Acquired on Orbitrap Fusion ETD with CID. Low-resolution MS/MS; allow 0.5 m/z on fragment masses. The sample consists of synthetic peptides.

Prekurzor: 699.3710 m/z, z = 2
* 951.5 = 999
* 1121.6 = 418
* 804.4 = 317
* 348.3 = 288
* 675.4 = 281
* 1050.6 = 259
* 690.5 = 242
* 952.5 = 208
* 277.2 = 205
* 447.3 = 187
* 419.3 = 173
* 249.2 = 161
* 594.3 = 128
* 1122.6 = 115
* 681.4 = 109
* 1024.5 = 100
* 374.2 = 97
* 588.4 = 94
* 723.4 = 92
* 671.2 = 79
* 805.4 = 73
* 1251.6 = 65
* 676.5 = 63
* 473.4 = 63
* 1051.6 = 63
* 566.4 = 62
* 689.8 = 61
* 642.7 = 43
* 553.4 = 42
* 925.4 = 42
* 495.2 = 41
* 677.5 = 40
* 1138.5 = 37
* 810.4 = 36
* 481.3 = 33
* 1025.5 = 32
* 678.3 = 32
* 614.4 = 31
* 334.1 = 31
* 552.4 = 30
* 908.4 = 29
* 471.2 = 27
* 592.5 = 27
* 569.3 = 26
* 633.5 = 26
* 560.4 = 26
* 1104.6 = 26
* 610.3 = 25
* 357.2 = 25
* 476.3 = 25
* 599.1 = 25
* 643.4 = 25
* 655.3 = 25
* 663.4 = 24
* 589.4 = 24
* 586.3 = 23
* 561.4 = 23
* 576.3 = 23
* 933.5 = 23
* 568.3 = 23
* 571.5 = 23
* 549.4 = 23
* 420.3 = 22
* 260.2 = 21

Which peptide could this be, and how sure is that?
IYAVFESDVNLK (0.99)

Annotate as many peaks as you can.
951.5,y(8)
1121.6,y(10)
804.4,y(7)
348.3,b(3)
675.4,y(6)
1050.6,y(9)
690.5,parent-H2O^2+
952.5,y(8) isotope
277.2,b(2)
447.3,b(4)
419.3,a(4)
249.2,a(2)
594.3,b(5)
1122.6,y(10) isotope
1024.5,b(9)
374.2,y(3)
588.4,y(5)
723.4,b(6)
805.4,y(7) isotope
1251.6,b(11)
676.5,y(6) isotope
473.4,y(4)
1051.6,y(9) isotope
566.4,a(5)
925.4,b(8)
1138.5,b(10)
810.4,b(7)
1025.5,b(9) isotope
1104.6,y(10)-NH3
357.2,y(3)-NH3
476.3,y(8)^2+
589.4,y(5) isotope
576.3,b(5)-H2O
933.5,y(8)-H2O
260.2,y(2)